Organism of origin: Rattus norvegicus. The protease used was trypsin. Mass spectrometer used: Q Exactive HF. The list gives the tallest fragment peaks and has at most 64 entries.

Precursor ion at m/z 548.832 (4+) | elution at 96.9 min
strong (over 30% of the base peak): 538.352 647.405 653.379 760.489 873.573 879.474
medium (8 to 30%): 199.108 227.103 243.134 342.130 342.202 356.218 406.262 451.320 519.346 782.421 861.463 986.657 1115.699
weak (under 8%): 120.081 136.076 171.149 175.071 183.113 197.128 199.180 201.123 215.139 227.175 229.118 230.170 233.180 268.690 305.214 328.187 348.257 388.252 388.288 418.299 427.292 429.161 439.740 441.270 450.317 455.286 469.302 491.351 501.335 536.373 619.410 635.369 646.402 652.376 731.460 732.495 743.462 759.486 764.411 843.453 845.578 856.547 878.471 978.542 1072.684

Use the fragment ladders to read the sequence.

In neutral form, the 4+ precursor at m/z 548.832 has a mass of 2191.299 Da.

y fragments, read from the C-terminus, starting with one water and one proton (19.018):
y1 451.320: +432.302 = K(+304.21)
y2 538.352: +87.032 = S
y3 653.379: +115.027 = D
y4 782.421: +129.042 = E
y5 879.474: +97.053 = P
y6 978.542: +99.068 = V
Subtracting the last y ion from MH+: 1213.76 = an unread stretch

Stepping through the b ions from the N-terminus, beginning from a proton (1.007):
b1 406.262: +405.255 = T with the terminal +304.21
b2 519.346: +113.084 = L/I
b3 647.405: +128.059 = Q
b4 760.489: +113.084 = L/I
b5 873.573: +113.084 = L/I
b6 986.657: +113.084 = L/I
b7 1115.699: +129.042 = E

The complement of y 978.542 lies 99.07 from b 1115.699: V

matched_peptide = [TMTpro]-TLQIILEVVPEDSK[TMTpro]; calculated_mass = 2191.296 Da. Caveat: nothing in these steps tells L from I.

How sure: 0.99
Peak annotations:
197.128  int. VP
199.108  int. PE-CO
199.180  int. II-CO
201.123  int. EV-CO
215.139  int. LE-CO
227.103  int. PE
227.175  int. II
229.118  int. EV
243.134  int. LE
305.214  tag ion
328.187  int. EVV
342.130  int. PED
342.202  int. LEV
356.218  int. ILE
406.262  b1
429.161  int. PEDS
441.270  int. LEVV
451.320  y1
455.286  int. ILEV
469.302  int. IILE
491.351  a2
501.335  b2-H2O
519.346  b2
538.352  y2
619.410  a3
635.369  y3-H2O
647.405  b3
653.379  y3
732.495  a4
743.462  b4-NH3
760.489  b4
764.411  y4-H2O
782.421  y4
845.578  a5
856.547  b5-NH3
861.463  y5-H2O
873.573  b5
879.474  y5
978.542  y6
986.657  b6
1115.699  b7